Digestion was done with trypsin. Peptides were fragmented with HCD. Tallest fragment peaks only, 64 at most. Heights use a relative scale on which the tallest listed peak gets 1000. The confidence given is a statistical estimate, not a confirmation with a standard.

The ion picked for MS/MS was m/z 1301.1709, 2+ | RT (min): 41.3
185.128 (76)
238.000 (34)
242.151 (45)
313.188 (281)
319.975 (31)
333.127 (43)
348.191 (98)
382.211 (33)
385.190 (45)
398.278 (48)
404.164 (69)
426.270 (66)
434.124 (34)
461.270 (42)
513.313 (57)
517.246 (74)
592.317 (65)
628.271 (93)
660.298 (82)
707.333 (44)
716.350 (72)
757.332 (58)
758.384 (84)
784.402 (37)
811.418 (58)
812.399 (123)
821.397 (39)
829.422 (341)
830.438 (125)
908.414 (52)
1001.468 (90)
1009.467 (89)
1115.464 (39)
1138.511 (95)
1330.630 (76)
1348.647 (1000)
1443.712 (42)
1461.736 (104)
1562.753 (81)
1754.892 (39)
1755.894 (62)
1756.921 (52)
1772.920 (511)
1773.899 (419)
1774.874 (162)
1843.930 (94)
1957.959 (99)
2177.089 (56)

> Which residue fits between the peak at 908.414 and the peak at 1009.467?
The separation is 101.053, consistent with threonine (T) at residue mass 101.048.

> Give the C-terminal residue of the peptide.
That is lysine (K).

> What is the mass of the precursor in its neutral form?
Mass (neutral) 2600.327 Da, computed as (m/z − 1.00728) × 2.

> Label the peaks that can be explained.
348.19 = y3 +NSK | 461.27 = y4 +I | 592.32 = y5 +M | 707.33 = y6 +D | 821.40 = y7 +N | 908.41 = y8 +S | 1009.47 = y9 +T | 1138.51 = y10 +E | 1348.65 = y12 +PI | 1461.74 = y13 +I | 1562.75 = y14 +T | 1772.92 = y16 +PL | 1843.93 = y17 +A | 1957.96 = y18 +N | 185.13 = b2 +AL | 313.19 = b3 +Q | 426.27 = b4 +I | 513.31 = b5 +S | 758.38 = b7 +MN | 829.42 = b8 +A | 1330.63 = y12-H2O | 1443.71 = y13-H2O | 1754.89 = y16-H2O | 1755.89 = y16-NH3 | 811.42 = b8-H2O | 812.40 = b8-NH3 | 398.28 = a4 | 242.15 = int. LQ

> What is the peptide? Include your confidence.
ALQISMNAPLTIPIETSNDMINSK (99%)

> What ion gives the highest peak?
m/z 1348.647 = y12; the last 12 residues (PIETSNDMINSK), charge 1+.

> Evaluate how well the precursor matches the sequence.
Referenced to the computed m/z of 1301.1668, the error is +3.2 ppm.

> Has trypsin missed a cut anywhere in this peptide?
It has none.

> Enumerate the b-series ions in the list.
b2, b3, b4, b5, b7 and b8.